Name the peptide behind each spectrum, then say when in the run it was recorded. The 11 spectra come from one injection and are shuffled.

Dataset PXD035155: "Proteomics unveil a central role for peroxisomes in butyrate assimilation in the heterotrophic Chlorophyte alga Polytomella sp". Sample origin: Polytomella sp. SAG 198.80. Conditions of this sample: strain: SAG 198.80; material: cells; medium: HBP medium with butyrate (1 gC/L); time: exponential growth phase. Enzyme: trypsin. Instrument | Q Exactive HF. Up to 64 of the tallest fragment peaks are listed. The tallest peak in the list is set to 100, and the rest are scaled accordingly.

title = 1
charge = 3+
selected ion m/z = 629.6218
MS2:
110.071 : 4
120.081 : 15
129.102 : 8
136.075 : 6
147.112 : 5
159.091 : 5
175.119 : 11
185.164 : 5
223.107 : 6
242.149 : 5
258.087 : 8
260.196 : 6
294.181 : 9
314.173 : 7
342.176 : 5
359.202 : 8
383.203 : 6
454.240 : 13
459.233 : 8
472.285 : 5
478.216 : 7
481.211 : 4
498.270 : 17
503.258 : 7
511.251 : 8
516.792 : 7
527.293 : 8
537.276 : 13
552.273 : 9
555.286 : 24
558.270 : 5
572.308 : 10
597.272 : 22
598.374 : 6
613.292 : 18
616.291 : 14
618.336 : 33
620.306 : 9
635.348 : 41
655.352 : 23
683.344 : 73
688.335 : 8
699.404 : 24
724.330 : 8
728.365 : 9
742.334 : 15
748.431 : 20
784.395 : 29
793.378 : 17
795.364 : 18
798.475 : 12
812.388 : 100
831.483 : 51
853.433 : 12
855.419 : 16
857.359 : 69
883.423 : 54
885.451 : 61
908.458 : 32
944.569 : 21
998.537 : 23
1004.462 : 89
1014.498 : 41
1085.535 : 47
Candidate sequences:
1. RPEATQEAFDEDGFFK (confidence 0.99)
Marked peaks:
  147.11 y1 +K
  294.18 y2 +F
  498.27 y4 +GF
  613.29 y5 +D
  742.33 y6 +E
  857.36 y7 +D
  383.20 b3 +RPE
  454.24 b4 +A
  555.29 b5 +T
  683.34 b6 +Q
  342.18 b6++
  812.39 b7 +E
  883.42 b8 +A
  129.10 y1-H2O
  724.33 y6-H2O
  537.28 b5-H2O
  795.36 b7-NH3
  527.29 a5
  655.35 a6
  784.40 a7
  120.08 immonium F
Eluted at 29.3 min

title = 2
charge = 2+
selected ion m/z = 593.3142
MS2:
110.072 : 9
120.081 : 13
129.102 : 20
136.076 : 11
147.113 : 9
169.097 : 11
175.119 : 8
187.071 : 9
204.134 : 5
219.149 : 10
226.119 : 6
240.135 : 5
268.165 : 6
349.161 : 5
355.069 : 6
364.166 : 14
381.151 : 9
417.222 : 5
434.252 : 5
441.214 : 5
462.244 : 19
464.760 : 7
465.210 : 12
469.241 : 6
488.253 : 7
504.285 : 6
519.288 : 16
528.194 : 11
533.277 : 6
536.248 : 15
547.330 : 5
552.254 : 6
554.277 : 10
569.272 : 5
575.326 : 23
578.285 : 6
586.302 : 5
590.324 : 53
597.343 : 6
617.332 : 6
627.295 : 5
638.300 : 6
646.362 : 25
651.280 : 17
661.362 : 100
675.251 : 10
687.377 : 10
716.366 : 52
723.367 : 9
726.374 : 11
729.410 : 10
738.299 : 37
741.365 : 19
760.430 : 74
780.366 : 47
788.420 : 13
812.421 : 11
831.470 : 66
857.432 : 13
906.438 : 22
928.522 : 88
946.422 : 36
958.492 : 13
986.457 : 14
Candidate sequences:
1. GEAPAVAASASVR (confidence 0.99)
Marked peaks:
  175.12 y1 +R
  519.29 y5
  590.32 y6 +A
  661.36 y7 +A
  760.43 y8 +V
  831.47 y9 +A
  928.52 y10 +P
  464.76 y10++
  187.07 b2 +GE
  240.14 int(APA)
  268.17 int(PAV)
Eluted at 12.3 min

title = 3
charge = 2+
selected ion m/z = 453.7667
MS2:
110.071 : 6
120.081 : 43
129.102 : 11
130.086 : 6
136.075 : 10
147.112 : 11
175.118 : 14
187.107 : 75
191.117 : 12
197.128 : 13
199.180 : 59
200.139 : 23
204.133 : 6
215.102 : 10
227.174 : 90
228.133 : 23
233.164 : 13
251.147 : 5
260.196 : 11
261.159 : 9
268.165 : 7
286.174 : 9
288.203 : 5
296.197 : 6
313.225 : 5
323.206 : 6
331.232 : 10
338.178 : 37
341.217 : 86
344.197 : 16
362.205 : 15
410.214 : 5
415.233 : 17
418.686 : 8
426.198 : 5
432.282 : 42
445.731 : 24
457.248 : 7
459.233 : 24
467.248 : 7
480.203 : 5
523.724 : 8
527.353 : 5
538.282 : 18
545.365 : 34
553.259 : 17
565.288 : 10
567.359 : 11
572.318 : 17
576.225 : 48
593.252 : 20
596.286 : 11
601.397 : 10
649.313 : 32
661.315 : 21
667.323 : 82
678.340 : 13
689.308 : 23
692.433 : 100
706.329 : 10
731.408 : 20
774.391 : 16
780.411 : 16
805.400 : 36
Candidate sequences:
1. DVFLTALK (confidence 0.99)
Marked peaks:
  147.11 y1 +K
  260.20 y2 +L
  331.23 y3 +A
  432.28 y4 +T
  545.37 y5 +L
  692.43 y6 +F
  215.10 b2 +DV
  129.10 y1-H2O
  130.09 y1-NH3
  313.23 y3-H2O
  527.35 y5-H2O
  457.25 b4-H2O
  187.11 a2
  268.17 int(LTA-H2O)
  286.17 int(LTA)
  344.20 int(FLT-H2O)
  362.21 int(FLT)
  120.08 immonium F
Eluted at 35.3 min

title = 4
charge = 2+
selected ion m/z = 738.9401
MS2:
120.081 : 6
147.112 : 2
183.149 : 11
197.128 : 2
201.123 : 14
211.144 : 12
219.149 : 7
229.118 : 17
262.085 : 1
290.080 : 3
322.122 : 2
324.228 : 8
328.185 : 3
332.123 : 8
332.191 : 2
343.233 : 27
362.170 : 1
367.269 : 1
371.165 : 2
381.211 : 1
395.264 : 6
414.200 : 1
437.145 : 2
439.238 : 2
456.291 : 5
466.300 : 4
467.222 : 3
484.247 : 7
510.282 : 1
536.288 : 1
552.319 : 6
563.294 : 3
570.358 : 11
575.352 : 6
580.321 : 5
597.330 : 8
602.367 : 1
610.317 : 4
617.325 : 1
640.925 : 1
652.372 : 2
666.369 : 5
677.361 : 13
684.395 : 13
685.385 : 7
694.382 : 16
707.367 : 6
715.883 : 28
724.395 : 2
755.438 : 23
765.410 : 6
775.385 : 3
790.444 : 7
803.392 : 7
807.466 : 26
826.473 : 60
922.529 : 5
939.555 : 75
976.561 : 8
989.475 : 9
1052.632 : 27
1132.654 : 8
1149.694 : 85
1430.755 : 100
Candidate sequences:
1. DLVPLLAANNIPVK (confidence 0.99)
Marked peaks:
  147.11 y1 +K
  343.23 y3 +PV
  570.36 y5 +NI
  684.40 y6 +N
  755.44 y7 +A
  826.47 y8 +A
  939.56 y9 +L
  1052.63 y10 +L
  1149.69 y11 +P
  575.35 y11++
  229.12 b2 +DL
  328.19 b3 +V
  922.53 y9-NH3
  201.12 a2
  183.15 int(PL-CO)
  197.13 int(VP)
  211.14 int(PL)
  324.23 int(PLL)
  371.17 int(AANN)
  395.26 int(PLLA)
  466.30 int(PLLAA)
Eluted at 47.3 min

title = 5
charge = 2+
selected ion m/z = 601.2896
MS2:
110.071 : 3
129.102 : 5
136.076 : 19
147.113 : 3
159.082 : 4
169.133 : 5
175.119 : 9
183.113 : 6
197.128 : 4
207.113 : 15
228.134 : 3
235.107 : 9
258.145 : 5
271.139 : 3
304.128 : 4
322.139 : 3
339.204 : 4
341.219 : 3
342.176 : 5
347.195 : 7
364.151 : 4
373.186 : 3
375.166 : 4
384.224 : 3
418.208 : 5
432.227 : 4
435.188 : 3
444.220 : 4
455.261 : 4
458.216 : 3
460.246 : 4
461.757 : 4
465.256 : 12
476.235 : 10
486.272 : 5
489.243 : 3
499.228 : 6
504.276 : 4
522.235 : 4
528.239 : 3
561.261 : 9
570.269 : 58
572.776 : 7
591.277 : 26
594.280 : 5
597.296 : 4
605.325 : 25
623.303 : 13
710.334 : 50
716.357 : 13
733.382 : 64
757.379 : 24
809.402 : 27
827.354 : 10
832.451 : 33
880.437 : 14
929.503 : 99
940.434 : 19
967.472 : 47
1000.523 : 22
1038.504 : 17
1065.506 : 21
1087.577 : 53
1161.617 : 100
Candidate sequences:
1. YASAVSFEAEK (confidence 0.99)
Marked peaks:
  147.11 y1 +K
  347.20 y3 +AE
  476.24 y4 +E
  623.30 y5 +F
  710.33 y6 +S
  809.40 y7 +V
  880.44 y8 +A
  967.47 y9 +S
  1038.50 y10 +A
  235.11 b2 +YA
  322.14 b3 +S
  129.10 y1-H2O
  258.15 y2-H2O
  304.13 b3-H2O
  375.17 b4-H2O
  561.26 b6-H2O
  207.11 a2
  364.15 int(SFE)
  435.19 int(SFEA)
  136.08 immonium Y
Further peaks fit a co-eluting peptide: ISAPVQTSLER, 2+, precursor 600.83. Ions: y1 175.12, y4 504.28, y5 605.33, y6 733.38, y7 832.45, y8 929.50, y10 1087.58
Eluted at 16.9 min

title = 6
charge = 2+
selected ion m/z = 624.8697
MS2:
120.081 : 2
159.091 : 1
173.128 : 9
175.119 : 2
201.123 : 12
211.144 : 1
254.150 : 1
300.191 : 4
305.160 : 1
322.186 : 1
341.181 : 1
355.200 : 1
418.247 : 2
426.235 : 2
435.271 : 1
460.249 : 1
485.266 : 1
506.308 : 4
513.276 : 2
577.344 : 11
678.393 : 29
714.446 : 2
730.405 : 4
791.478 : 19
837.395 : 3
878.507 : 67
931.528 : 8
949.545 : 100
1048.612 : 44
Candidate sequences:
1. SLVASLTAALFR (confidence 0.99)
Marked peaks:
  175.12 y1 +R
  322.19 y2 +F
  435.27 y3 +L
  506.31 y4 +A
  577.34 y5 +A
  678.39 y6 +T
  791.48 y7 +L
  878.51 y8 +S
  949.55 y9 +A
  1048.61 y10 +V
  201.12 b2 +SL
  300.19 b3 +V
  305.16 y2-NH3
  418.25 y3-NH3
  931.53 y9-H2O
  173.13 a2
  120.08 immonium F
Eluted at 62.1 min

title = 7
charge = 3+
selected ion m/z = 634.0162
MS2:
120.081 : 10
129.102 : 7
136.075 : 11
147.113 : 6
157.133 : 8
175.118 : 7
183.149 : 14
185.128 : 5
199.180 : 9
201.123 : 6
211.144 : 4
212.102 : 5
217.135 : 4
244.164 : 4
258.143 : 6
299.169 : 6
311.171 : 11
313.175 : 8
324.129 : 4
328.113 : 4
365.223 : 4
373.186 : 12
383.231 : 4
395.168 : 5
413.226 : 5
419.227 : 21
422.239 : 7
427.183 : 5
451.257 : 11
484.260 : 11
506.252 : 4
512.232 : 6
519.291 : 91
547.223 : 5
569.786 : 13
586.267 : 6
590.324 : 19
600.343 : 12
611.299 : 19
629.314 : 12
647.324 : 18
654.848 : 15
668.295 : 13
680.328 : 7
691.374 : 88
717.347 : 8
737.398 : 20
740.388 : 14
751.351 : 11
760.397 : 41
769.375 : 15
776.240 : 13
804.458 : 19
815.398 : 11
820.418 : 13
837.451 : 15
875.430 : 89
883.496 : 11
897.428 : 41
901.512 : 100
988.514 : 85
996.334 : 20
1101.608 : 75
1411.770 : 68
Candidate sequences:
1. ALDETVITGVPITAPFQK (confidence 0.99)
Marked peaks:
  147.11 y1 +K
  422.24 y3 +FQ
  519.29 y4 +P
  590.32 y5 +A
  691.37 y6 +T
  804.46 y7 +I
  901.51 y8 +P
  451.26 y8++
  185.13 b2 +AL
  629.31 b6
  129.10 y1-H2O
  258.14 y2-NH3
  883.50 y8-H2O
  512.23 b5-H2O
  611.30 b6-H2O
  157.13 a2
  373.19 int(PFQ)
  120.08 immonium F
Eluted at 46.2 min

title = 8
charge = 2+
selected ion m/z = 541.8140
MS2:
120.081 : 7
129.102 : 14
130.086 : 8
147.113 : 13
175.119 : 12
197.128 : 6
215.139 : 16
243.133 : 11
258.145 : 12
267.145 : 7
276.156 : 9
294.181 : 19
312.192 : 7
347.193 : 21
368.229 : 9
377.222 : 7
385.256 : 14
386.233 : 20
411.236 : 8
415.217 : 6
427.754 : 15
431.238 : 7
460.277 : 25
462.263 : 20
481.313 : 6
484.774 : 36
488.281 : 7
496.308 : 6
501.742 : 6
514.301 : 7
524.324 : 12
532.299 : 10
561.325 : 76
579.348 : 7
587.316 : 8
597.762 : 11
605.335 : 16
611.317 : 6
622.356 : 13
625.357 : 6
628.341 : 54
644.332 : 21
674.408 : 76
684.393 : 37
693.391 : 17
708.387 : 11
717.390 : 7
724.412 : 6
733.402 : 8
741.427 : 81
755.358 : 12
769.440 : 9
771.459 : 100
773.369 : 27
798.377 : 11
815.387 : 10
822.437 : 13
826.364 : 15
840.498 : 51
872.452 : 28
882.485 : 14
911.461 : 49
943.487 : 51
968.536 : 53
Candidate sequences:
1. ELVLNEPIR (confidence 0.99)
Marked peaks:
  175.12 y1 +R
  385.26 y3 +PI
  514.30 y4 +E
  628.34 y5 +N
  741.43 y6 +L
  840.50 y7 +V
  243.13 b2 +EL
  368.23 y3-NH3
  611.32 y5-NH3
  215.14 a2
Eluted at 25.1 min

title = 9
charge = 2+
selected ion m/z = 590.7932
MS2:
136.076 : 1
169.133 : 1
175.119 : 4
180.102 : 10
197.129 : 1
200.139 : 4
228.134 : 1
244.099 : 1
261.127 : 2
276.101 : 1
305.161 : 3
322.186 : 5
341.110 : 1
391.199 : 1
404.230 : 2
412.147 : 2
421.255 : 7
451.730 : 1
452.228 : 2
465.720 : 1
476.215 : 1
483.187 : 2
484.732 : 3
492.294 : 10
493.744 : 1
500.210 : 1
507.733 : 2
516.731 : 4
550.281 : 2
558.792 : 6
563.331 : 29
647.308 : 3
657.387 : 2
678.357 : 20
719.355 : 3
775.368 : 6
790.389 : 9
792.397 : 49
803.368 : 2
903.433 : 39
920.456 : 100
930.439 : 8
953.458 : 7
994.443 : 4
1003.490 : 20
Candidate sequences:
1. IM[Oxidation]QNDAAVFR (confidence 0.99)
Marked peaks:
  175.12 y1 +R
  322.19 y2 +F
  421.26 y3 +V
  492.29 y4 +A
  563.33 y5 +A
  678.36 y6 +D
  792.40 y7 +N
  920.46 y8 +Q
  261.13 b2 +IM[Oxidation]
  305.16 y2-NH3
  404.23 y3-NH3
  775.37 y7-NH3
  903.43 y8-NH3
  451.73 y8-H2O++
  1003.49 y9-CH4SO
  197.13 b2-CH4SO
  558.79 p-CH4SO++
  276.10 int(M[Oxidation]Q)
Eluted at 15.0 min

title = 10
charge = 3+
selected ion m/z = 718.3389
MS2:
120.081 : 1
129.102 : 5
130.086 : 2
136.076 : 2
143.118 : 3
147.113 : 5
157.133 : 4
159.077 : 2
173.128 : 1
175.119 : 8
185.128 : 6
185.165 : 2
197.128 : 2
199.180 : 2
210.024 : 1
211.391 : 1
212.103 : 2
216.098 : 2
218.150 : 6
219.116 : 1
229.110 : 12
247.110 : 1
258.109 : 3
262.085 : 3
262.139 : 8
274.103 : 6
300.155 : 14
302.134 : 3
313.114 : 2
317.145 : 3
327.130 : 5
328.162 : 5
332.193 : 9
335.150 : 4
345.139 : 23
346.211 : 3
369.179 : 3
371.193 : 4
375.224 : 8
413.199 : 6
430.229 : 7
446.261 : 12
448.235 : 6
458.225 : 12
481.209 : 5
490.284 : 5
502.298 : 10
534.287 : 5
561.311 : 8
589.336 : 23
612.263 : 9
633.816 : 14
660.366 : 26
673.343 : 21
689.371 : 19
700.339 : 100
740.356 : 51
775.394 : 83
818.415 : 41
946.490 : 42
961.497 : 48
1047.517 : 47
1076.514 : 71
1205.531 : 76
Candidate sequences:
1. LADASTSANM[Oxidation]VDSVDASGLNAK (confidence 0.99)
Marked peaks:
  147.11 y1 +K
  218.15 y2 +A
  332.19 y3 +N
  502.30 y5 +GL
  589.34 y6 +S
  660.37 y7 +A
  775.39 y8 +D
  961.50 y10 +SV
  1076.51 y11 +D
  185.13 b2 +LA
  300.16 b3 +D
  371.19 b4 +A
  458.23 b5 +S
  129.10 y1-H2O
  130.09 y1-NH3
  157.13 a2
  430.23 a5
  216.10 int(ASG)
  258.11 int(ADA)
  274.10 int(DAS)
  302.13 int(VDS)
  345.14 int(ADAS)
Eluted at 17.8 min

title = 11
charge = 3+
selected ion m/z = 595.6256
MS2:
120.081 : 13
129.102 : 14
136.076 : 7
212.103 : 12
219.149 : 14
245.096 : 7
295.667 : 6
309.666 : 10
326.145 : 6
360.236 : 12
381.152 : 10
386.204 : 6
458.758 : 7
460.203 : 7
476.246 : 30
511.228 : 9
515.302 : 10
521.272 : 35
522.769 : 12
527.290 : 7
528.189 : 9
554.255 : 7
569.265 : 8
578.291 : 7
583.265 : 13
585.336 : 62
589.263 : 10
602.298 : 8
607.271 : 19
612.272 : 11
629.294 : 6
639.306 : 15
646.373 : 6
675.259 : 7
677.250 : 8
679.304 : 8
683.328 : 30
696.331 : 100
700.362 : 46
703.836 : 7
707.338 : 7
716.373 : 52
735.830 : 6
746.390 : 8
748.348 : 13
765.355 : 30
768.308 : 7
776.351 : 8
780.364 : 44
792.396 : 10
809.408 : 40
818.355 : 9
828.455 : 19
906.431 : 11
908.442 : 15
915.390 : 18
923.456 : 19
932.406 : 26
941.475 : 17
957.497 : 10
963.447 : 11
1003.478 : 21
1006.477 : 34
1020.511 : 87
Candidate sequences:
1. YKGTAPM[Oxidation]PNIGYGSNAK (confidence 0.99)
Marked peaks:
  476.25 y5
  639.31 y6 +Y
  696.33 y7 +G
  809.41 y8 +I
  923.46 y9 +N
  1020.51 y10 +P
  521.27 b5
  309.67 b6++ +P
  765.36 b7 +M[Oxidation]
  129.10 y1-H2O
  679.30 y7-NH3
  906.43 y9-NH3
  1003.48 y10-NH3
  136.08 immonium Y
Eluted at 11.9 min